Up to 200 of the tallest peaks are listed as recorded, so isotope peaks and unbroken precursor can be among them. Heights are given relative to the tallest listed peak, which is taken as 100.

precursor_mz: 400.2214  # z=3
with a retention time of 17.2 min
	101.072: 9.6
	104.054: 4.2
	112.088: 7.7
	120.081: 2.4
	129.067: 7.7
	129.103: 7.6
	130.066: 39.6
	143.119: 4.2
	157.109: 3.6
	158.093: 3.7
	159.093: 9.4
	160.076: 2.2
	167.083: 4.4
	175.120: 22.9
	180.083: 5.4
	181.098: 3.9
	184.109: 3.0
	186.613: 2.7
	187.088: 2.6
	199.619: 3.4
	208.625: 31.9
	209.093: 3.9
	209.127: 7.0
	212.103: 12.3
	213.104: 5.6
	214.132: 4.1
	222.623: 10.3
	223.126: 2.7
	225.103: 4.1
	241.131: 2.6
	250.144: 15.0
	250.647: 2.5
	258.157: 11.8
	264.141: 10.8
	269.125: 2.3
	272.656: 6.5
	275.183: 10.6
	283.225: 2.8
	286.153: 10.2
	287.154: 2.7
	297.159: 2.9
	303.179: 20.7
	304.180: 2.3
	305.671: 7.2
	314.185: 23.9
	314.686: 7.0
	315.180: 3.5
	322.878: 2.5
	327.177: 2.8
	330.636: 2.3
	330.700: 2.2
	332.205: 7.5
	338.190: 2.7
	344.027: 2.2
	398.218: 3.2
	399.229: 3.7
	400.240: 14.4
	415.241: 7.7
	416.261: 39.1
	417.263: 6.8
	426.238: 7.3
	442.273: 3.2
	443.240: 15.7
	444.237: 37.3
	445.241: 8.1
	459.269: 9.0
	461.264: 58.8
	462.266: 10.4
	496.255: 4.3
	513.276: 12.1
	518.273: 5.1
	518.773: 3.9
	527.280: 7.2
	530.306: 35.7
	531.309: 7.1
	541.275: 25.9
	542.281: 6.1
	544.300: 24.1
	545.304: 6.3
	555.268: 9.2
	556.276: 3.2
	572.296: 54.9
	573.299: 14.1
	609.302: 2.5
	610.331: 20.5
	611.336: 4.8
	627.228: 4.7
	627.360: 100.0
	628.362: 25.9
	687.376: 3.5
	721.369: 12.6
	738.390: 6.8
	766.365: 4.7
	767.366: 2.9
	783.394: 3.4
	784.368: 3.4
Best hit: RTWQPNLQR (firm, 99%)
Calculated mass: 1197.6367 Da; Mass error: +4.7 ppm; Intensity explained: 58%; Residues the ladder does not order: R1-T2
Peak annotations:
mz,ion
175.120,y1
303.179,y2
416.261,y3
530.306,y4
627.360,y5
314.185,y5^2+
258.157,b2
444.237,b3
222.623,b3^2+
572.296,b4
783.394,b6
157.109,y1-H2O
158.093,y1-NH3
286.153,y2-NH3
513.276,y4-NH3
610.331,y5-NH3
305.671,y5-NH3^2+
738.390,y6-NH3
241.131,b2-NH3
555.268,b4-NH3
766.365,b6-NH3
544.300,a4
184.109,internal PN-CO
212.103,internal PN
101.072,imm. Q
112.088,imm. R-NH3
159.093,imm. W
223.126,b3^2+ isotope
287.154,y2-NH3 isotope
304.180,y2 isotope
314.686,y5^2+ isotope
417.263,y3 isotope
445.241,b3 isotope
531.309,y4 isotope
545.304,a4 isotope
556.276,b4-NH3 isotope
573.299,b4 isotope
611.336,y5-NH3 isotope
628.362,y5 isotope
767.366,b6-NH3 isotope

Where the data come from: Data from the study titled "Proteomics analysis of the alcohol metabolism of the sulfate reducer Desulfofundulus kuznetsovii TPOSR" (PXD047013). This one is from Desulfofundulus sp. TPOSR. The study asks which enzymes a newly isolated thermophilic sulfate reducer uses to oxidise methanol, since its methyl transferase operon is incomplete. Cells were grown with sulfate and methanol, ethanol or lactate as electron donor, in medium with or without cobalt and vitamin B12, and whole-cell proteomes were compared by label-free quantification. Experimental condition: strain: TPOSR (DSM 110707); genome: GCF_011393055.1; material: cells; treatment: lactate (20 mM) as electron donor; time: mid-exponential phase. Cleavage enzyme: trypsin. Spectra were recorded on Orbitrap Exploris 480 using HCD fragmentation.